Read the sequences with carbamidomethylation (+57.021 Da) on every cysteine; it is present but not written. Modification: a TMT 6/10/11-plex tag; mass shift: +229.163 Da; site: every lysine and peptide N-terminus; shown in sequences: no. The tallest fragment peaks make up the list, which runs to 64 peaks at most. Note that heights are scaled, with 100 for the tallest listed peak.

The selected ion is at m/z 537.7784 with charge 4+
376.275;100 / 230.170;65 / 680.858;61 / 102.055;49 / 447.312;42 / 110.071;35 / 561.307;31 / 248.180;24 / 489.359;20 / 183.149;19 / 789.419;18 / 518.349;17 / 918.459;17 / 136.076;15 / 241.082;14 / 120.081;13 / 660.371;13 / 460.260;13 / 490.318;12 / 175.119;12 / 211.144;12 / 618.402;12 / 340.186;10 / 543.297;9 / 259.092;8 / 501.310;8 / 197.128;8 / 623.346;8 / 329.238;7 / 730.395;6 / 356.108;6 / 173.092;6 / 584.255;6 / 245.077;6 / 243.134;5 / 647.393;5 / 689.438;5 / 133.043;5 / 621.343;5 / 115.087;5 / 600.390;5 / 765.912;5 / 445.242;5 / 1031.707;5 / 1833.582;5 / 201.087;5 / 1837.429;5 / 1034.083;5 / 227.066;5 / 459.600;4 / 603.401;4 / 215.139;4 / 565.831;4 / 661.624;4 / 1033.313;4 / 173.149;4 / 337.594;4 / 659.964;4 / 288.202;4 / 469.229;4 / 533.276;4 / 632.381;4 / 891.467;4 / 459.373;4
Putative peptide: TETVEEPLEEDEAAK
Estimated confidence: 99%
Formula: C86[13C]8H152N18[15N]2O36
Error: -2.0 ppm
Backbone bonds with an ion: 10 of 14
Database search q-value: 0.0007
From protein: Endoplasmin (Hsp90b1, P08113)
Measured neutral mass: 2147.084 Da
Order not shown by the fragments: T1-E2, P7-E9, E10-D11
Peak labels:
  102.055 Imm-E
  230.170 intact tag
  340.186 EPL internal
  376.275 y1+
  447.312 y2+
  460.260 b2+
  469.229 EEPL internal
  518.349 y3+
  533.276 prec-H2O++++
  543.297 b3-H2O+
  561.307 b3+
  584.255 PLEED internal
  632.381 a4+
  647.393 y4+
  660.371 b4+
  789.419 b5+
  891.467 y6+
  918.459 b6+

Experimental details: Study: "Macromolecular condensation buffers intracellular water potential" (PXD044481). Material from Mus musculus was analysed. Conditions of this sample: material: primary lung fibroblasts; tmt channels: control, hypoosmotic, hyperosmotic, low temperature, high temperature (duplicates) mixed in one run. The proteins were cleaved with trypsin. Data were collected with HCD fragmentation on Q Exactive.